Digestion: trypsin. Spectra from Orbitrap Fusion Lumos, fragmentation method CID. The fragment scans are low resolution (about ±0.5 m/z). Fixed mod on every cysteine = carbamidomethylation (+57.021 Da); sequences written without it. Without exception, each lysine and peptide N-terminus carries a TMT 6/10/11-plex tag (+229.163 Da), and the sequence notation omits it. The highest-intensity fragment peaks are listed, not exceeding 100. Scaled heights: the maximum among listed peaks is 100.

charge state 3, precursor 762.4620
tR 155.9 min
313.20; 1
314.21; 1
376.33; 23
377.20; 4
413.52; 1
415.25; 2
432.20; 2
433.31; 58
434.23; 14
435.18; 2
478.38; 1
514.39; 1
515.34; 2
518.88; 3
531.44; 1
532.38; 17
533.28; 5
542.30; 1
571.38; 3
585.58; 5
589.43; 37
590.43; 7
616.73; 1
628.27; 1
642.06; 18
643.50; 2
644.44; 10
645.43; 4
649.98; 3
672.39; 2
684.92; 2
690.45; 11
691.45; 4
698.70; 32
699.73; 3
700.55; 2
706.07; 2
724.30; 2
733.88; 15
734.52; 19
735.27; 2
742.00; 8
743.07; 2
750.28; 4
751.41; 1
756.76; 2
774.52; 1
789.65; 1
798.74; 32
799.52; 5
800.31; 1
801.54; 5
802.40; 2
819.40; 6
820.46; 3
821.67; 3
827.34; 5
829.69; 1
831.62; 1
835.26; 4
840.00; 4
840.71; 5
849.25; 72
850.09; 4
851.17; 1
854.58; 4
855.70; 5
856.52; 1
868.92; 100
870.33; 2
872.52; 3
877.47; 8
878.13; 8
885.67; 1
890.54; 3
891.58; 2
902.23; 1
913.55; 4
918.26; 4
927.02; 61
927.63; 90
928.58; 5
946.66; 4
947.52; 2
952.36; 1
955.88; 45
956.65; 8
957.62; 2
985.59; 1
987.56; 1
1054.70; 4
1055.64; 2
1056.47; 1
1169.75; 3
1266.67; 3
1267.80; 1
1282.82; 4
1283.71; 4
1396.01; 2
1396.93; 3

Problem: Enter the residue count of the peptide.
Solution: 18 residues in total.

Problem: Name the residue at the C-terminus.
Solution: K (lysine).

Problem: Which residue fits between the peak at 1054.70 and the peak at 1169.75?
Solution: Delta = 115.05; match: aspartate (D) (residue mass 115.03).

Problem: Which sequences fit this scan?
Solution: LSTLPITVDILAETGVGK
Reliability: 99%

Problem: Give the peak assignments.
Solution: {"849.25": "b14 2+", "927.02": "b16 2+", "433.31": "y2", "955.88": "b17 2+", "589.43": "y4", "698.70": "b11 2+", "798.74": "b13 2+", "376.33": "y1", "642.06": "b10 2+", "532.38": "y3", "733.88": "b12 2+", "434.23": "y2 iso1", "690.45": "y5", "644.44": "b4", "877.47": "b15 2+", "590.43": "y4 iso1", "819.40": "y6", "801.54": "y6-H2O", "533.28": "y3 iso1", "1054.70": "b8", "946.66": "b17-H2O 2+", "691.45": "y5 iso1", "377.20": "y1 iso1", "840.00": "b14-H2O 2+", "1282.82": "b10", "1283.71": "b10 iso1", "854.58": "b6", "645.43": "b4 iso1", "890.54": "y7", "872.52": "y7-H2O", "820.46": "y6 iso1", "571.38": "y4-H2O", "1169.75": "b9", "672.39": "y5-H2O", "891.58": "y7 iso1", "802.40": "y6-H2O iso1", "1055.64": "b8 iso1"}

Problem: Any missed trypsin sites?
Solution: No.

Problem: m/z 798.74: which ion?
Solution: The ion observed at m/z 798.74 is b13 2+. It represents the first 13 residues (LSTLPITVDILAE), charge 2+.